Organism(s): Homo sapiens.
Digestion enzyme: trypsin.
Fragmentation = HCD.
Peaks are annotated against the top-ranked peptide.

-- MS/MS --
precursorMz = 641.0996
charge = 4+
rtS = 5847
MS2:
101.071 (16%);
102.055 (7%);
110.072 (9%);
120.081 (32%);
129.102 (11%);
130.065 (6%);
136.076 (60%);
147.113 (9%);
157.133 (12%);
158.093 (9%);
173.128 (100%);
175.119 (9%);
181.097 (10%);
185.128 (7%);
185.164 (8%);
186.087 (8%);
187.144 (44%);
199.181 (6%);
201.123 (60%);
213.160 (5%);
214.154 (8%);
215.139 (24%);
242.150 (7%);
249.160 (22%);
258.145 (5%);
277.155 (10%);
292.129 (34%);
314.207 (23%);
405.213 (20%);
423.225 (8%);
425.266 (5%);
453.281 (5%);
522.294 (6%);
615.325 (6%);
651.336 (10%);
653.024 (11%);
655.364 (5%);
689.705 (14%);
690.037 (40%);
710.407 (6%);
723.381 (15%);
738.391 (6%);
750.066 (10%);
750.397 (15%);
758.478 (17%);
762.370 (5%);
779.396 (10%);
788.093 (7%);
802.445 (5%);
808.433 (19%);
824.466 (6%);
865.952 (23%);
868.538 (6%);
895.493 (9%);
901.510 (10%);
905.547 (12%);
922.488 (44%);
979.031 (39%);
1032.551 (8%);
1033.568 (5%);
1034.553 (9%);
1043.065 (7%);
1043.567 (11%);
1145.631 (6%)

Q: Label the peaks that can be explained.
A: 173.128 -> a2, 136.076 -> imm Y, 201.123 -> b2, 922.488 -> y15++, 979.031 -> y16++, 292.129 -> int(YQ), 865.952 -> y14++, 314.207 -> b3, 249.160 -> int(LY-CO), 405.213 -> int(LYQ), 808.433 -> y13++, 101.071 -> imm Q, 750.397 -> y18+++ 13C, 723.381 -> y11++, 1043.567 -> y17++ 13C, 653.024 -> y16+++, 277.155 -> int(LY), 750.066 -> y18+++, 895.493 -> y7, 110.072 -> imm H, 175.119 -> y1, 1034.553 -> y17-NH3++, 158.093 -> y1-NH3, 1032.551 -> y8, 214.154 -> int(QI-CO), 186.087 -> int(AN), 185.164 -> int(VL-CO), 1043.065 -> y17++, 242.150 -> int(QI), 615.325 -> y15+++, 1145.631 -> y9, 824.466 -> y6, 710.407 -> y5, 425.266 -> y3, 213.160 -> int(VL)

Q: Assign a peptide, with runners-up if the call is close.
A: SLLYQILDGIHYLHANWVLHR - confident, 99%

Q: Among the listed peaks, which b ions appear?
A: b2 and b3.

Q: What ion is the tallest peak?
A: The peak at m/z 173.128 belongs to a2, i.e. the first 2 residues (SL), charge 1+, minus CO.

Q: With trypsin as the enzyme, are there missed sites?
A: It has none.

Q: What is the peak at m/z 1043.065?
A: The ion observed at m/z 1043.065 is y17++. It represents the last 17 residues (QILDGIHYLHANWVLHR), charge 2+.